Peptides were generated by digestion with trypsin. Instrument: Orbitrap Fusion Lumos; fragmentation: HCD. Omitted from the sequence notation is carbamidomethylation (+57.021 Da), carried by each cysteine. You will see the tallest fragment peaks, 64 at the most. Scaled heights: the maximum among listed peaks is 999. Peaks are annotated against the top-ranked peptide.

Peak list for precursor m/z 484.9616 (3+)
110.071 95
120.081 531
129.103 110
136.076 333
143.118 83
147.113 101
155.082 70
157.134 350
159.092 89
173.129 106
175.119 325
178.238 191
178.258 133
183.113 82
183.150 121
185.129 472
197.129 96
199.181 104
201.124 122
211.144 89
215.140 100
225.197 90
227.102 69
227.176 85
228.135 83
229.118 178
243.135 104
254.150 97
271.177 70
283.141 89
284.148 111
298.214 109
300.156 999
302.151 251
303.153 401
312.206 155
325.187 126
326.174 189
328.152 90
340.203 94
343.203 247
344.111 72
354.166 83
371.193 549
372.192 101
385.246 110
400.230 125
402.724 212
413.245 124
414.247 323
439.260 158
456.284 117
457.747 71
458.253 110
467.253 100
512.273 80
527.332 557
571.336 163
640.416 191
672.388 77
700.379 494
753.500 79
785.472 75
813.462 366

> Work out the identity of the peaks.
175.119 y1, 414.247 y4, 527.332 y5, 640.416 y6, 753.500 y7, 458.253 b4, 571.336 b5, 700.379 b6, 813.462 b7, 672.388 a6, 785.472 a7, 298.214 int(ILA), 300.156 int(GIE), 302.151 int(FPG), 120.081 immonium F

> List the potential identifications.
RFPGIELILAPAR (confidence 99%)

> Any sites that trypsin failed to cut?
The peptide has 1, after R1.

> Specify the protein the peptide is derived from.
Exodeoxyribonuclease 7 large subunit (xseA, Q2RIB5), residues 162 to 174; number of other genes with the same peptide: 1.